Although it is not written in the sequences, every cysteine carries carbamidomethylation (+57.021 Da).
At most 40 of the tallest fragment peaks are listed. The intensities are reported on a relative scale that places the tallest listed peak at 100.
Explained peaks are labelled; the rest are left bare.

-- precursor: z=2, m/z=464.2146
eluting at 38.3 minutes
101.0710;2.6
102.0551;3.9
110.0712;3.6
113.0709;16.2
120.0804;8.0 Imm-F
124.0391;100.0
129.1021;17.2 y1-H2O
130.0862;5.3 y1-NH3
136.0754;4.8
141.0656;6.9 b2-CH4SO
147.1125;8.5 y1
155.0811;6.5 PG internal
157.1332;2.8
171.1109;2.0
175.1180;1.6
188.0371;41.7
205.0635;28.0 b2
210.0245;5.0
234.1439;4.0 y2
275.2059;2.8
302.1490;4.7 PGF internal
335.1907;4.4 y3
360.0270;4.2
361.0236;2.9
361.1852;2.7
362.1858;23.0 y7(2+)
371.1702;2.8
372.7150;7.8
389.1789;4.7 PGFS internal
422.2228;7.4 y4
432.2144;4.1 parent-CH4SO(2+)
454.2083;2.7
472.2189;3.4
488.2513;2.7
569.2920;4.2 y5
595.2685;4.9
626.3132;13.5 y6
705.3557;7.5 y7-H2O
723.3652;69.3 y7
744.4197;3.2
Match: GM(+15.99)PGFSTSK
P(correct): 99%
PTMs: oxidation on M2
Chemical formula: C39H62N10O14S
Precursor mass error: -2.3 ppm
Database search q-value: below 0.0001
Order taken from the database: G1-M2

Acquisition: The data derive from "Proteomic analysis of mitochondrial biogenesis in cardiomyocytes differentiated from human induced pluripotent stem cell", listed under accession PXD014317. The study covers Homo sapiens and Mus musculus. Enzyme: trypsin. Note that the instrument was Q Exactive.